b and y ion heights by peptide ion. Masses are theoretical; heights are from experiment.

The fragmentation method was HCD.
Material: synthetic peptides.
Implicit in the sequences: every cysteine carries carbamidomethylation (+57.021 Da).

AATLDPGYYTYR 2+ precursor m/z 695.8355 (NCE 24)
143.081	4	b2+
175.119	1	y1+
244.129	18	b3+
357.213	5	b4+
439.230	2	y3+
460.219	12	y7++
472.240	16	b5+
517.733	5	y8++
602.293	5	y4+
624.798	3	y10++
765.357	2	y5+
789.378	2	b8+
822.378	4	y6+
919.431	100	y7+
1034.458	34	y8+
1147.542	8	y9+
1248.589	4	y10+

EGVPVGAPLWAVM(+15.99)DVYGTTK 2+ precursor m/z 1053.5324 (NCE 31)
147.113	5	y1+
187.071	30	b2+
248.160	13	y2+
286.140	20	b3+
349.208	7	y3+
383.193	19	b4+
406.230	28	y4+
482.261	9	b5+
539.282	7	b6+
569.293	36	y5+
610.320	37	b7+
643.808	7	y11++
668.361	28	y6+
748.876	29	y13++
783.388	24	y7+
784.395	11	y14++
820.456	4	b9+
910.966	47	y17++
930.424	32	y8+
960.500	2	y18++
1029.492	31	y9+
1100.529	45	y10+
1286.609	32	y11+
1399.693	7	y12+
1496.745	100	y13+
1567.782	8	y14+
1624.804	16	y15+
1820.925	2	y17+

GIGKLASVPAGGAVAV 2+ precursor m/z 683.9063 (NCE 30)
118.086	9	y1+
171.113	29	b2+
189.123	38	y2+
228.134	4	b3+
288.192	9	y3+
356.229	3	b4+
359.229	4	y4+
412.255	7	b9++
416.250	2	y5+
447.774	6	b10++
469.313	10	b5+
473.272	3	y6+
476.285	12	b11++
504.795	77	b12++
540.314	57	b13++
544.309	2	y7+
589.848	7	b14++
625.367	3	b15++
627.382	12	b7+
641.362	67	y8+
726.451	100	b8+
827.462	2	y10+
894.541	11	b10+
951.562	6	b11+
1008.584	15	b12+
1079.621	59	b13+
1178.689	13	b14+
1196.700	3	y14+

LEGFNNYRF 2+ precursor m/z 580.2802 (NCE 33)
166.086	8	y1+
243.134	21	b2+
300.155	8	b3+
322.187	5	y2+
485.251	6	y3+
599.294	9	y4+
713.337	29	y5+
860.405	10	y6+
917.426	100	y7+
1046.469	26	y8+

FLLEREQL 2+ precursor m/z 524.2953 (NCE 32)
132.102	6	y1+
260.160	1	y2+
261.160	16	b2+
545.304	7	y4+
659.388	1	b5+
674.347	27	y5+
787.431	100	y6+
788.430	33	b6+
900.515	15	y7+
916.489	3	b7+

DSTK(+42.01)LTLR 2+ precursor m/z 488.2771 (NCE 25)
175.119	20	y1+
203.066	14	b2+
288.203	18	y2+
304.114	1	b3+
336.724	13	y5++
387.248	61	y6++
389.251	58	y3+
430.764	6	y7++
474.219	8	b4+
502.335	100	y4+
587.304	5	b5+
672.440	59	y5+
773.488	42	y6+

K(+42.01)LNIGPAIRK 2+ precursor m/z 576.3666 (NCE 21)
147.113	16	y1+
284.197	46	b2+
303.214	17	y2+
398.240	37	b3+
434.772	18	y8++
503.314	8	b9++
511.324	40	b4+
568.345	26	b5+
584.388	28	y5+
641.409	100	y6+
754.493	23	y7+
868.536	89	y8+
1005.620	7	b9+

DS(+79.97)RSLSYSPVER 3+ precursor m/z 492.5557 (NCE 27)
175.119	5	y1+
250.645	41	y4++
294.161	13	y5++
304.162	5	y2+
363.645	1	b6++
403.230	13	y3+
500.283	100	y4+
526.166	2	b4+
587.315	40	y5+
639.250	5	b5+
726.282	7	b6+
750.378	11	y6+
837.410	6	y7+
889.345	6	b7+
976.377	2	b8+

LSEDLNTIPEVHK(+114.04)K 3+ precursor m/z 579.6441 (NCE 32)
147.113	3	y1+
201.123	13	b2+
389.251	8	y2+
426.240	21	y6++
445.193	5	b4+
482.782	2	y7++
526.310	10	y3+
558.277	3	b5+
590.328	2	y9++
625.378	9	y4+
672.320	2	b6+
704.383	3	y11++
754.421	2	y5+
773.368	5	b7+
812.420	5	y13++
851.473	100	y6+
964.557	8	y7+
1065.605	6	y8+
1179.648	4	y9+

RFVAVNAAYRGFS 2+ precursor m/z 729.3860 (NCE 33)
106.050	7	y1+
253.118	16	y2+
304.177	11	b2+
310.140	4	y3+
344.200	15	b6++
379.719	28	b7++
403.245	7	b3+
415.238	16	b8++
466.241	10	y4+
474.282	14	b4+
573.351	21	b5+
574.820	100	b10++
603.331	19	b11++
629.304	14	y5+
676.865	45	b12++
687.394	29	b6+
700.341	20	y6+
758.431	27	b7+
771.378	15	y7+
829.468	70	b8+
885.421	30	y8+
984.490	22	y9+
992.531	31	b9+
1055.527	46	y10+
1154.595	33	y11+
1301.664	54	y12+

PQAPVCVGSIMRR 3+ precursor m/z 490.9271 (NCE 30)
175.119	8	y1+
226.119	27	b2+
297.156	11	b3+
489.752	3	y8++
493.277	1	b5+
539.286	3	y9++
587.813	67	y10++
623.331	100	y11++
653.308	1	b6+
662.377	1	y5+
687.361	45	y12++
719.398	2	y6+
818.466	1	y7+
978.497	1	y8+

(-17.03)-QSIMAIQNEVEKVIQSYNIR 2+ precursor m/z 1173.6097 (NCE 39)
175.119	24	y1+
199.071	2	b2+
288.203	9	y2+
312.155	58	b3+
402.246	7	y3+
443.196	100	b4+
514.233	57	b5+
565.309	9	y4+
627.317	5	b6+
652.341	16	y5+
780.400	19	y6+
893.484	27	y7+
992.552	19	y8+
998.461	1	b9+
1120.647	20	y9+
1249.690	18	y10+
1348.758	13	y11+
1477.801	6	y12+
1591.844	12	y13+
1719.902	9	y14+
1832.986	3	y15+
1904.024	2	y16+

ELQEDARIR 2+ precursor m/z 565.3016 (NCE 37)
175.119	56	y1+
243.134	10	b2+
258.174	100	y4++
288.203	19	y2+
315.688	23	y5++
371.193	8	b3+
380.209	7	y6++
444.238	34	y7++
444.304	3	y3+
500.235	2	b4+
500.780	63	y8++
515.341	32	y4+
615.262	2	b5+
630.368	12	y5+
759.411	11	y6+
842.400	15	b7+
887.469	10	y7+
955.484	5	b8+